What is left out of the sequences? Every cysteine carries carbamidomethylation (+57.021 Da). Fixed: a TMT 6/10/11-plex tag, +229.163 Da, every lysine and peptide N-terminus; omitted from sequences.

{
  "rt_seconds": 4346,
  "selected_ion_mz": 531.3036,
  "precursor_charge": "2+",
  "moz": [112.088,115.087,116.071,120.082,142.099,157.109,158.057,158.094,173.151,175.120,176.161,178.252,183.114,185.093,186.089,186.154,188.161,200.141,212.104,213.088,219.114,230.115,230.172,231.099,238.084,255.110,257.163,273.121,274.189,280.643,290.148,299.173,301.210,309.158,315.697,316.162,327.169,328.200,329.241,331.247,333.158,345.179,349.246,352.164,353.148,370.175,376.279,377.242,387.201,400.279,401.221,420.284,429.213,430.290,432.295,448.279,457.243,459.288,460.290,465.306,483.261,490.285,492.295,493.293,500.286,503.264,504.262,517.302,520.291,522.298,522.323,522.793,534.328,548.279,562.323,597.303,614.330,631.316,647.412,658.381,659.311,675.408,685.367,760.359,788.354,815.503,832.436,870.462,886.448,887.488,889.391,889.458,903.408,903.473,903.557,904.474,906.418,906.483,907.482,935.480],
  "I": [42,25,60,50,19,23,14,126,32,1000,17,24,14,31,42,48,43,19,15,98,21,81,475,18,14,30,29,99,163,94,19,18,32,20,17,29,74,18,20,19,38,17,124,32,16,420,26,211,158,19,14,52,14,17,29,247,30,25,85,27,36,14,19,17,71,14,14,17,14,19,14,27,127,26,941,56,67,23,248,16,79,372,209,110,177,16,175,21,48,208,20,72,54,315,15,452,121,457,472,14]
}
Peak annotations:
- y1, 175.120
- y2, 290.148
- y3, 387.201
- y4, 500.286
- y5, 614.330
- y6, 685.367
- b1, 377.242
- b2, 448.279
- b3, 562.323
- b4, 675.408
- b6, 887.488
- y1-H2O, 157.109
- y1-NH3, 158.094
- y2-NH3, 273.121
- y3-NH3, 370.175
- y4-NH3, 483.261
- y5-NH3, 597.303
- b4-NH3, 658.381
- b6-NH3, 870.462
- a1, 349.246
- a2, 420.284
- a3, 534.328
- a4, 647.412
- parent-H2O(2+), 522.298
- parent-NH3(2+), 522.793
- internal PD-CO, 185.093
- internal AN, 186.089
- internal PD, 213.088
- internal ANL, 299.173
- immonium R-NH3, 112.088
- immonium F, 120.082
- whole tag, 230.172
Sequence: FANLPDR (prob. 0.99)
PTMs: only the fixed ones; Elemental formula: C45[13C]4H77N12[15N]O13; Theoretical neutral mass: 1060.5868 Da; Intensity explained: 58%; Bond coverage: 6 of 6; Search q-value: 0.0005; Protein's organism: Desulfitobacterium hafniense; Stretches of unproven order: none

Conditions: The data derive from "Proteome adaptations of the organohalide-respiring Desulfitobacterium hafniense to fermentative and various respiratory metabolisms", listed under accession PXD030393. Origin (species): Desulfitobacterium hafniense DCB-2. Conditions of this sample: strain: DCB-2; material: cells; extract: OFF-Gel peptide fraction; fraction: 07. Digestion was done with trypsin. Acquired on Orbitrap Fusion Lumos with HCD.